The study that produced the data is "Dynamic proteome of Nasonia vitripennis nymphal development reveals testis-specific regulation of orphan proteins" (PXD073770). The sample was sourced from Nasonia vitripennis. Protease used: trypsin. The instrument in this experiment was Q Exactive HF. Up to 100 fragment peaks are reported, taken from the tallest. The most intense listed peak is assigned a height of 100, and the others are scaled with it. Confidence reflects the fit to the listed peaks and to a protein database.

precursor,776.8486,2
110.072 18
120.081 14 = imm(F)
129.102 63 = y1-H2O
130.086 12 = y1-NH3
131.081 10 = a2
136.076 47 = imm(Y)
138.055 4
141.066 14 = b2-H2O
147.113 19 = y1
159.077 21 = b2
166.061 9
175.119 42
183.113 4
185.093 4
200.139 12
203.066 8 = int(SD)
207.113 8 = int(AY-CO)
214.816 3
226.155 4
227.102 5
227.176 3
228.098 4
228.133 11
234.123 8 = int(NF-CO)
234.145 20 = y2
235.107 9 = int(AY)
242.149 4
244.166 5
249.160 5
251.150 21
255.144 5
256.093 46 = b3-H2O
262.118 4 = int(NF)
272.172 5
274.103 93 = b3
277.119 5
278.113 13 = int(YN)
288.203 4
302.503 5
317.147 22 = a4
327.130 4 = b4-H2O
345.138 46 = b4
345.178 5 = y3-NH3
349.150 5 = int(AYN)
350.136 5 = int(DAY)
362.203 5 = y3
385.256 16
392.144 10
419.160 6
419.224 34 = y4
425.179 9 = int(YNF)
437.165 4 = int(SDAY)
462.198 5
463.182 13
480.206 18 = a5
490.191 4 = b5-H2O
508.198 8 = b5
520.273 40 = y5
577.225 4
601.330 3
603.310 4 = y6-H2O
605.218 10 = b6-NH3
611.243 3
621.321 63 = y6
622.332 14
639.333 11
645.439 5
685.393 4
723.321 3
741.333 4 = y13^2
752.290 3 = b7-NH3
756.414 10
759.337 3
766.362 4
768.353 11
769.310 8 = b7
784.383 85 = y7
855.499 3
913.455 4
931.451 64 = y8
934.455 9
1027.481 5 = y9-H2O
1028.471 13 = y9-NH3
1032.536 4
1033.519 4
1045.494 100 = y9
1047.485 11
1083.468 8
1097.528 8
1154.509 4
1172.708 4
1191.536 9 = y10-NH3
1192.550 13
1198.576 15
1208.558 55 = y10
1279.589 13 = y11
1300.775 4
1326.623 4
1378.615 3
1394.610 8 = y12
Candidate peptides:
- ASDAYNFYTTGQSK, very strong
PTMs: none
Monoisotopic mass: 1551.6842 Da
Protein: Clustered mitochondria protein homolog (A0A7M7GCA3)
Organism: Nasonia vitripennis
Neutral mass: 1551.683 Da